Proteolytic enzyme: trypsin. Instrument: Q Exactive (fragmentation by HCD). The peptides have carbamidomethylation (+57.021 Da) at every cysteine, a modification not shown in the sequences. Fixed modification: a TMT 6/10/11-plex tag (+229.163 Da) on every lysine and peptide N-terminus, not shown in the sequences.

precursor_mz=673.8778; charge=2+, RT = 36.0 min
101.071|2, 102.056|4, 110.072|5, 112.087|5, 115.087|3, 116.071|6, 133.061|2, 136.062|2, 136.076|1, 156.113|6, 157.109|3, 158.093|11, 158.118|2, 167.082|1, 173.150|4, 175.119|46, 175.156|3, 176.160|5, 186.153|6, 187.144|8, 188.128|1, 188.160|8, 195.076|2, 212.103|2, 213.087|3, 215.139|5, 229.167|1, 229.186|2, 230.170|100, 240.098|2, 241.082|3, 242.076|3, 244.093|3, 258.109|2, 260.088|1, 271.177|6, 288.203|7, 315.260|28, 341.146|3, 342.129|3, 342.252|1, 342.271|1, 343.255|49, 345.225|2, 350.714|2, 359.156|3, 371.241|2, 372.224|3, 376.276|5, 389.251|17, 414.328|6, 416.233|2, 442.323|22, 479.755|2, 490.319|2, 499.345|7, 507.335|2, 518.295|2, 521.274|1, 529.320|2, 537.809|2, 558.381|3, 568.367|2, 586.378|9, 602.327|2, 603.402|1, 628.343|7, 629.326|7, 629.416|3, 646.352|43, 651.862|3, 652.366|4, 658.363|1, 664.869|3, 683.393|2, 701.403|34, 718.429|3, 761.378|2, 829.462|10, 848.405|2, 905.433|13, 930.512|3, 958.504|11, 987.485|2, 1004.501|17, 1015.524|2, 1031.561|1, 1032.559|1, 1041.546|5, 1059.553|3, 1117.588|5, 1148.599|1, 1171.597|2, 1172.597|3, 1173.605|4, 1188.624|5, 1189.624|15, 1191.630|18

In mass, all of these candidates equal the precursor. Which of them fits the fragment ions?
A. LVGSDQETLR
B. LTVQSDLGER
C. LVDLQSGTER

LVGSDQETLR (A). b and y ions matched: 17 for A, 3 for B and 5 for C.

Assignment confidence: high, 99%
Fragment ions: 175.119 is y1; 288.203 is y2; 389.251 is y3; 518.295 is y4; 646.352 is y5; 761.378 is y6; 848.405 is y7; 905.433 is y8; 1004.501 is y9; 343.255 is b1; 442.323 is b2; 499.345 is b3; 586.378 is b4; 701.403 is b5; 829.462 is b6; 958.504 is b7; 1059.553 is b8; 157.109 is y1-H2O; 158.093 is y1-NH3; 271.177 is y2-NH3; 371.241 is y3-H2O; 372.224 is y3-NH3; 628.343 is y5-H2O; 629.326 is y5-NH3; 568.367 is b4-H2O; 683.393 is b5-H2O; 1041.546 is b8-H2O; 315.260 is a1; 414.328 is a2; 558.381 is a4; 930.512 is a7; 1031.561 is a8; 664.869 is prec-H2O^2; 187.144 is internal TL-CO; 215.139 is internal TL; 240.098 is internal QE-H2O; 242.076 is internal GSD-H2O; 244.093 is internal DQ; 258.109 is internal QE; 260.088 is internal GSD; 341.146 is internal QET-H2O; 359.156 is internal QET; 101.071 is imm. Q; 102.056 is imm. E; 112.087 is imm. R-NH3; 230.170 is tag ion; 1032.559 is a8 M+1